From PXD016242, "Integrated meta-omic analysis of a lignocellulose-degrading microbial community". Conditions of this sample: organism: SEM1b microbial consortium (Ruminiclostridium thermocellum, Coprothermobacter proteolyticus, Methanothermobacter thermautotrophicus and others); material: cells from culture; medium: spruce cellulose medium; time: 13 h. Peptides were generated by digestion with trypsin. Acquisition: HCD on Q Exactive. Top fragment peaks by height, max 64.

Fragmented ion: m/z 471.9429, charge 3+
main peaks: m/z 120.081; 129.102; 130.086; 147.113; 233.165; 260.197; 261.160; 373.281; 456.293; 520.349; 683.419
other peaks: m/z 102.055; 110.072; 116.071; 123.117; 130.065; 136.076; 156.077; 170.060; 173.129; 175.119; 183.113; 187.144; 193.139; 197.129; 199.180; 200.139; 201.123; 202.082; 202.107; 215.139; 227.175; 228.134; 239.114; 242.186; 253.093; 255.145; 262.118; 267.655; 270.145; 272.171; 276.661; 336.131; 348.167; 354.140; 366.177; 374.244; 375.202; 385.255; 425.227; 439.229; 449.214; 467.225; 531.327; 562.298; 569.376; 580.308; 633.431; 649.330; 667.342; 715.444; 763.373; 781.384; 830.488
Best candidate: LDHTLSNIFLLK, firm
Monoisotopic mass: 1412.8028 Da | Mass error: +2.9 ppm | Intensity explained: 67% | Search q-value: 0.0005 | Species: Acetivibrio thermocellus
Annotated peaks:
110.072	imm(H)
120.081	imm(F)
129.102	y1-H2O
130.086	y1-NH3
147.113	y1
187.144	y3^2+
197.129	internal TL-H2O
199.180	internal LL-CO
200.139	internal NI-CO
201.123	a2
202.082	internal SN
215.139	internal TL
227.175	internal LL
228.134	internal NI
239.114	internal HT
242.186	y2-H2O
253.093	internal DH
260.197	y2
336.131	internal DHT-H2O
348.167	b3-H2O
354.140	internal DHT
366.177	b3
373.281	y3
374.244	y6^2+
439.229	b8-NH3^2+
449.214	b4-H2O
467.225	b4
520.349	y4
562.298	b5-H2O
580.308	b5
633.431	y5
649.330	b6-H2O
667.342	b6
763.373	b7-H2O
781.384	b7
Likely co-fragmented peptide: LFNIALPR/2 at m/z 472.29, with y1 175.119, b2 261.160, y2 272.171, b3 375.202, y3 385.255, y4 456.293, y5 569.376, y6 683.419, y7 830.488